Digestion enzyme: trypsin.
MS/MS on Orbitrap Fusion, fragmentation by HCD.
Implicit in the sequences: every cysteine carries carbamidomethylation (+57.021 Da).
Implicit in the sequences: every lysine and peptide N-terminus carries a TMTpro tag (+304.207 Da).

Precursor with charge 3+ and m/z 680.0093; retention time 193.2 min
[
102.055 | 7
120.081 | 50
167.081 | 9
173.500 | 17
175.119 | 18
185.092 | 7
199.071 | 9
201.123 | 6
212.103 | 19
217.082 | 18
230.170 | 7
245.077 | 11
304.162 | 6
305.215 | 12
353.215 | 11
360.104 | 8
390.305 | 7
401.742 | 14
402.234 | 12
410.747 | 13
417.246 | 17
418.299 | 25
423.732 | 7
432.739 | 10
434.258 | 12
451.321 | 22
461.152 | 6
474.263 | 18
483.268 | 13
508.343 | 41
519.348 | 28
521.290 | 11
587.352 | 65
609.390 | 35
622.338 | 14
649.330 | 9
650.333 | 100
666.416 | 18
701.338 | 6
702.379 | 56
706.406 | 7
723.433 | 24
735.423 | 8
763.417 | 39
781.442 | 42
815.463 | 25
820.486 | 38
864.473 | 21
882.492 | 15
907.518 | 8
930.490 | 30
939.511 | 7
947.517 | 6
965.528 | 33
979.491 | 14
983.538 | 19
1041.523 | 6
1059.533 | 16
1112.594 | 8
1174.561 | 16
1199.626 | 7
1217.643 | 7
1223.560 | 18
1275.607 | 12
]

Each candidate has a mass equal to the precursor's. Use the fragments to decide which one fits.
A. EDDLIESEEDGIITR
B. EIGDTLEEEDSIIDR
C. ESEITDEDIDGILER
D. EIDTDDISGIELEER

C - ESEITDEDIDGILER. b and y ions that find a matching peak: 2 for A, 2 for B, 17 for C and 5 for D.

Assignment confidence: almost certain, 99%
Fragment assignments: imm E (102.055), y1 (175.119), int(SE-H2O) (199.071), int(SE) (217.082), int(DE) (245.077), y2 (304.162), tag ion (305.215), int(DED) (360.104), y3 (417.246), b1 (434.258), int(TDED) (461.152), b2 (521.290), y5 (587.352), a3 (622.338), b3 (650.333), y6 (702.379), a4 (735.423), b4 (763.417), y7 (815.463), b5 (864.473), y8 (930.490), b6 (979.491), y9-H2O (1041.523), y9 (1059.533), y10 (1174.561), b8 (1223.560), y11 (1275.607)
Probably mixed in: LTFDTTFSPNTGK (3+, m/z 679.71): y1 (451.321), y2 (508.343), b2 (519.348), y3 (609.390), b3 (666.416), y4 (723.433), b4 (781.442), y5 (820.486), b5 (882.492), y6 (907.518), b6 (983.538), b8 (1217.643)